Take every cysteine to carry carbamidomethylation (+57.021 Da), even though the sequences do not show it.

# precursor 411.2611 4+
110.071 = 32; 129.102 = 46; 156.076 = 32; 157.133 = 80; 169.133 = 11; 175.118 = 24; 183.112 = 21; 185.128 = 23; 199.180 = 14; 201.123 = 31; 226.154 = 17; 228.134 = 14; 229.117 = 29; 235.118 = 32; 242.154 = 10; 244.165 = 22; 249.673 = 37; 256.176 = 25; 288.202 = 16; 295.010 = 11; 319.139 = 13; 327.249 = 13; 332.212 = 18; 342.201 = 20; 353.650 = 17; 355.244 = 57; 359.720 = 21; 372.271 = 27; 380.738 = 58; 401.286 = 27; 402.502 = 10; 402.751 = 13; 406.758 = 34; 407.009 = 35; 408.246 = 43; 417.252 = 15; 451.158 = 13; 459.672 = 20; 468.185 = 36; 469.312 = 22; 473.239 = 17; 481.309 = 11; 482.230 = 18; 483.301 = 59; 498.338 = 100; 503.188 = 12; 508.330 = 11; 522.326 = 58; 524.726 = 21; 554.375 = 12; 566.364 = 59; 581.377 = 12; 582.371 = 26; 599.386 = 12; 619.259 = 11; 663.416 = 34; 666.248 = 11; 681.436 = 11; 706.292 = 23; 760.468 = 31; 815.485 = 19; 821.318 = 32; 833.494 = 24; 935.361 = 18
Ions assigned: 175.12 y1+ +R; 288.20 y2+ +I; 401.29 y3+ +L; 498.34 y4+ +P; 249.67 y4++; 599.39 y5+ +T; 833.49 y7+ +PH; 417.25 y7++; 256.18 b2+ +RV; 355.24 b3+ +V; 483.30 b4+ +Q; 242.15 b4++; 582.37 b5+ +V; 681.44 b6+ +V; 522.33 b9++ +KPH; 581.38 y5-H2O+; 359.72 y6-H2O++; 815.49 y7-H2O+; 408.25 y7-H2O++; 327.25 a3+; 554.38 a5+; 406.76 prec-H2O++++; 407.01 prec-NH3++++; 226.15 int(KP); 228.13 int(VQ); 235.12 int(PH); 110.07 imm H
Possible peptides:
#1 RVVQVVKPHTPLIR | secure, 99%
Chemical formula: C75H132N24O17 | Error: -3.0 ppm | Explained intensity: 47% | Taxon: Homo sapiens | Precursor neutral mass: 1641.015 Da
Likely also present: VEIMPPPPKPK/3 at m/z 411.57, with 229.12 b2+; 244.17 y2+; 342.20 b3+; 469.31 y4+; 473.24 b4+; 566.36 y5+; 663.42 y6+; 760.47 y7+

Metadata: In terms of species, the sample is from Homo sapiens. These are HCD spectra.